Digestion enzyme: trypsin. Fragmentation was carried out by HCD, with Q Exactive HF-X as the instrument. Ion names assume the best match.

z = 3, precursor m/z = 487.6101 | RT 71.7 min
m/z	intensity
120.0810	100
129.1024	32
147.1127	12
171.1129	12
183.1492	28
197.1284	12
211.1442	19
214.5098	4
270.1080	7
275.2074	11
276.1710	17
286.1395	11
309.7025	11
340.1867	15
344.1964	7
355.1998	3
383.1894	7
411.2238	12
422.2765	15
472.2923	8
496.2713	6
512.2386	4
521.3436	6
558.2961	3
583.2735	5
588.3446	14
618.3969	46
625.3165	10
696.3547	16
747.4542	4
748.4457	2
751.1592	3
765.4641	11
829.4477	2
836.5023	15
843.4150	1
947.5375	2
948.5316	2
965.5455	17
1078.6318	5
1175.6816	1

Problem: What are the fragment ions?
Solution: [(147.1127, "y1"), (275.2074, "y2"), (422.2765, "y3"), (521.3436, "y4"), (618.3969, "y5"), (309.7025, "y5(2+)"), (765.4641, "y6"), (836.5023, "y7"), (965.5455, "y8"), (1078.6318, "y9"), (1175.6816, "y10"), (588.3446, "y10(2+)"), (171.1129, "b2"), (286.1395, "b3"), (383.1894, "b4"), (496.2713, "b5"), (625.3165, "b6"), (696.3547, "b7"), (129.1024, "y1-H2O"), (748.4457, "y6-NH3"), (947.5375, "y8-H2O"), (355.1998, "a4"), (183.1492, "int. PL-CO"), (197.1284, "int. PV"), (211.1442, "int. PL"), (270.1080, "int. GDP"), (276.1710, "int. FK"), (340.1867, "int. PLE"), (344.1964, "int. FPV"), (411.2238, "int. PLEA"), (472.2923, "int. PVFK"), (558.2961, "int. PLEAF"), (120.0810, "Imm-F")]

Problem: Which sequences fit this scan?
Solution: LGDPLEAFPVFKK
Assignment confidence: near certain
Competing matches: none found

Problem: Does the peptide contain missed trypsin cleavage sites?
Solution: Count: 1. Location: after K12.

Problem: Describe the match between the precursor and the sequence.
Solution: Expected m/z 487.6098; deviation +0.7 ppm.

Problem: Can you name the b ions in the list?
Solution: b2, b3, b4, b5, b6 and b7.

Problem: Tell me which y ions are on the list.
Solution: y1, y2, y3, y4, y5, y6, y7, y8, y9 and y10.